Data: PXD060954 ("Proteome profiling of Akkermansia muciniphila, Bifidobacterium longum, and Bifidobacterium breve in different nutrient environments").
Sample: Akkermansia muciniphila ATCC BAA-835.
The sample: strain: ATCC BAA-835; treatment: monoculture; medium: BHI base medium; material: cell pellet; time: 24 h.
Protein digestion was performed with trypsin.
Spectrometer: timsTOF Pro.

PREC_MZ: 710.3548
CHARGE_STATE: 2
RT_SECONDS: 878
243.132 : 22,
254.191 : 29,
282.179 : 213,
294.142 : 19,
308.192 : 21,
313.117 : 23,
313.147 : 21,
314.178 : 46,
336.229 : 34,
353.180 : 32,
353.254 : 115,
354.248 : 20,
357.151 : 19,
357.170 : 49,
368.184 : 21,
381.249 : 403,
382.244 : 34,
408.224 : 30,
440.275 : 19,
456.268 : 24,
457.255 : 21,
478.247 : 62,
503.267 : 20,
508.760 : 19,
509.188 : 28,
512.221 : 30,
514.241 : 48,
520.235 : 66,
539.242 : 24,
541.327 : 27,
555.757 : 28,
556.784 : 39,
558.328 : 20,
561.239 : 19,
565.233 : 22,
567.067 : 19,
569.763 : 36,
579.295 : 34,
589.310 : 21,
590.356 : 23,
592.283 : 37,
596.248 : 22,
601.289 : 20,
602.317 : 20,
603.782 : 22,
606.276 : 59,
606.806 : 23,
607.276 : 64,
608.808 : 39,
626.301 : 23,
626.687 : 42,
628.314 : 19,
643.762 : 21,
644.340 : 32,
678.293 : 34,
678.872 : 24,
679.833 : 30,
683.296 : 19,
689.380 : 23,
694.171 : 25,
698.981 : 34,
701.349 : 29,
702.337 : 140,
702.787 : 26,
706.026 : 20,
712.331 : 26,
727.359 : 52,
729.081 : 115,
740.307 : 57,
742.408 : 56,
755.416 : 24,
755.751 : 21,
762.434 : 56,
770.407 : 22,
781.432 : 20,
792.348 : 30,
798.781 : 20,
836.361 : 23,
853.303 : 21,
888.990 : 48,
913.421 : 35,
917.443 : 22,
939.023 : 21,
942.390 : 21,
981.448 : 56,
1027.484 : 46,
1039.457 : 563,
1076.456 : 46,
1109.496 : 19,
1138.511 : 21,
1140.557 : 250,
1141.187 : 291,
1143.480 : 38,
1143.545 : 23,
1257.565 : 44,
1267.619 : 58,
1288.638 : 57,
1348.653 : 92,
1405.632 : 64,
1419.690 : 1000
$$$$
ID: APLVPTTPHMGNAN
Certainty: firm, 99%
Modifications: none
Precursor mass error: -1.8 ppm
Intensity explained: 46%
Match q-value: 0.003
Protein: DNA-directed RNA polymerase, omega subunit (Amuc_1577, B2ULL0)
Position in protein: 35-48
Cleavage: one end was not made by the enzyme
Residues the ladder does not order: P8-N12
Peaks accounted for: prec+ (1419.690), y10+ (1039.457), b4+ (381.249), b3+ (282.179), a4+ (353.254), y13+ (1348.653), y10++ (520.235), y7+ (740.307), b12++ (608.808), y11++ (569.763), b13++ (644.340), a3+ (254.191), prec-H2O++ (701.349), y12++ (626.301), y11+ (1138.511), y9+ (942.390), y4-H2O+ (357.151)